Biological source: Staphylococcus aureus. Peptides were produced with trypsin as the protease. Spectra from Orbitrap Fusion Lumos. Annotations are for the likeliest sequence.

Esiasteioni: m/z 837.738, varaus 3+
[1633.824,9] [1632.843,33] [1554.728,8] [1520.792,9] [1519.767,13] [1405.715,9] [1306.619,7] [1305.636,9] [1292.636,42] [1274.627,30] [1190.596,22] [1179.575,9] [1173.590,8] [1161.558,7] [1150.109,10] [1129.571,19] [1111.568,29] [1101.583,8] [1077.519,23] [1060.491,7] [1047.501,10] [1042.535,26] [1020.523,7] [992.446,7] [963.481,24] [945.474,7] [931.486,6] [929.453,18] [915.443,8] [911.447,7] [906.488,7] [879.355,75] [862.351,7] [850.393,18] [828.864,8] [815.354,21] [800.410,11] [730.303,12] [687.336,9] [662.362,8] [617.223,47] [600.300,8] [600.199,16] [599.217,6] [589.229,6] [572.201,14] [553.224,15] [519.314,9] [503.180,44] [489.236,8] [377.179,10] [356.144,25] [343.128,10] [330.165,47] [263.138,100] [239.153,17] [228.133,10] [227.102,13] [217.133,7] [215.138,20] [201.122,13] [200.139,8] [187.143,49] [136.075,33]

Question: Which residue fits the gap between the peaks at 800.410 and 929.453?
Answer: The distance between the peaks is 129.043, which fits the residue mass of glutamate (E), 129.043.

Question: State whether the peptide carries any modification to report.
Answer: Yes, it is modified: oxidation on M19.

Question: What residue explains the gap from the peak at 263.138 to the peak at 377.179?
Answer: Here the gap is 114.041, a match for asparagine (N) with its residue mass of 114.043.

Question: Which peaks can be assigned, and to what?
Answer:
136.075,immonium Y
187.143,a2
200.139,int. LN-CO
201.122,int. LS
215.138,b2
227.102,int. PE
228.133,int. LN
263.138,y2
330.165,b3
356.144,int. PEE
377.179,y3
503.180,int. PEEM[+15.9949]
617.223,int. PEEM[+15.9949]N
800.410,b8
815.354,y7-CH4SO
879.355,y7
911.447,b9-H2O
929.453,b9
992.446,y8
1042.535,b10
1111.568,b11-H2O
1129.571,b11
1274.627,b12-H2O
1292.636,b12
1405.715,b13
1519.767,b14
1632.843,b15

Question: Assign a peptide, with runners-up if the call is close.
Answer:
1. TLDIGGDKELSYLNLPEEM[+15.9949]NPF - 0.98

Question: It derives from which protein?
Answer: Phosphoenolpyruvate-protein phosphotransferase (ptsI, P51183), residues 335 to 356; it is shared, with other genes numbering 3.

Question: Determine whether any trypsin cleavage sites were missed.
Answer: 1; cleavage was missed after K8.

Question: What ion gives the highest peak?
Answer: Ion y2 is the peak at m/z 263.138: the last 2 residues (PF), charge 1+.

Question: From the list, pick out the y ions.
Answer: y2, y3, y7 and y8.